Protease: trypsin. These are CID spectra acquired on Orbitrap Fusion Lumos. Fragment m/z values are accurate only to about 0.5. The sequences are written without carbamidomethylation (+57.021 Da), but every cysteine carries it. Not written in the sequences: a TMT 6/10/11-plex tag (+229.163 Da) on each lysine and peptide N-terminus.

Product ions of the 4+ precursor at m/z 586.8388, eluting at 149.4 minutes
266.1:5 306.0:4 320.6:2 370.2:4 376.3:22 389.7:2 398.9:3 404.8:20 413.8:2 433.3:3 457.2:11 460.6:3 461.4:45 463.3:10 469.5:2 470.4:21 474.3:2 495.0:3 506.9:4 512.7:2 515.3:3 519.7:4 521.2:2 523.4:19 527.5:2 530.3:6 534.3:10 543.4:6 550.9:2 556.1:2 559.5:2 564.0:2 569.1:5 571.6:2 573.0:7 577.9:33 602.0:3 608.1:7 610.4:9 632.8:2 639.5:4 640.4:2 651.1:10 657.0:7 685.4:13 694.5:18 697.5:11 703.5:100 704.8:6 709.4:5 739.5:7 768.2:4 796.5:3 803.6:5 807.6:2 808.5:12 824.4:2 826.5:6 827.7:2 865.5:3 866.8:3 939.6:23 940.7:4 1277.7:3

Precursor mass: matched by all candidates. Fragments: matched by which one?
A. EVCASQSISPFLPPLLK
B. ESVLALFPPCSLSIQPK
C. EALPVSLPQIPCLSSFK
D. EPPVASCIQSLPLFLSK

C, namely EALPVSLPQIPCLSSFK. For the b and y ions, the match counts are 4 for A, 2 for B, 14 for C and 4 for D.

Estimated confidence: 99%
Fragment ions: 703.5 [y10 2+], 461.4 [b7-H2O 2+], 939.6 [b7], 376.3 [y1], 470.4 [b7 2+], 523.4 [y2], 694.5 [y10-H2O 2+], 808.5 [b6-H2O], 697.5 [y4], 534.3 [y7 2+], 610.4 [y3], 739.5 [b5], 826.5 [b6], 543.4 [b3], 803.6 [y12 2+], 639.5 [b10 2+], 940.7 [b7 13C], 1277.7 [b10]